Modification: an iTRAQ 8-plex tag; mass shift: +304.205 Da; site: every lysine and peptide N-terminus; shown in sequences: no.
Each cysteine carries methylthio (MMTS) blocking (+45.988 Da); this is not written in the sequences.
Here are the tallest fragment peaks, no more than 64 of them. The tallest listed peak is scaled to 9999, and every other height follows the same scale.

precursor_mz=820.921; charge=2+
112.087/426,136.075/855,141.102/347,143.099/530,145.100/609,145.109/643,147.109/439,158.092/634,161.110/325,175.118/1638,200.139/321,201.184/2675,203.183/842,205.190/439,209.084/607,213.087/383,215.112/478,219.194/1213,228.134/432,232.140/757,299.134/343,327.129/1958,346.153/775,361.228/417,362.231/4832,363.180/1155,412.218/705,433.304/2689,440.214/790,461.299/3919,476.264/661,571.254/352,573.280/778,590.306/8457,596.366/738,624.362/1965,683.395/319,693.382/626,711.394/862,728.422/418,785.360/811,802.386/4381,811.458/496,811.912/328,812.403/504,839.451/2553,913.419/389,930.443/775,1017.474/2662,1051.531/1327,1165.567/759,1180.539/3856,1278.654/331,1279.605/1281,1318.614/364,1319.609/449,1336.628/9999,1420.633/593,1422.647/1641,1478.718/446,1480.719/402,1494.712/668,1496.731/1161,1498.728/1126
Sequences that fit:
#1 GVYSQPDNIMGR	firm, 99%
Molecular formula: C63[13C]7H113N20[15N]O22S | Bond coverage: 10 of 11 | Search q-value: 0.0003 | Observed mass: 1639.827 Da | Residues the ladder does not order: P6-D7
Fragment matches:
imm R-NH3	112.087
imm Y	136.075
y1-NH3	158.092
y1	175.118
int. NI-CO	200.139
int. PD	213.087
y2-NH3	215.112
int. NI	228.134
y2	232.140
int. PDN	327.129
y3-NH3	346.153
b1	362.231
y3	363.180
a2	433.304
int. PDNI	440.214
b2	461.299
y4	476.264
int. PDNIM	571.254
y5-NH3	573.280
y5	590.306
a3	596.366
b3	624.362
b4-H2O	693.382
b4	711.394
y7-NH3	785.360
y7	802.386
a5	811.458
precursor-H2O(2+)	811.912
precursor-NH3(2+)	812.403
b5	839.451
y8-NH3	913.419
y8	930.443
y9	1017.474
b7	1051.531
b8	1165.567
y10	1180.539
b9	1278.654
y11	1279.605

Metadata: In terms of species, the sample is from Triticum aestivum. Near-isogenic wheat lines differing at the drought tolerance QTL qDSI.4B.1 on chromosome 4BS (tolerant versus susceptible isolines) were grown under well-watered or drought stress conditions, and flag leaves were sampled 7 days after anthesis. Leaf proteomes were compared by iTRAQ 8-plex labelling to find proteins behind the tolerance, with three biological replicates. Sample conditions: strain: near-isogenic line pair qDSI.4B.1-8; material: flag leaf; time: 7 days after anthesis; fraction: 8. For digestion, trypsin was used. Recorded on Q Exactive HF.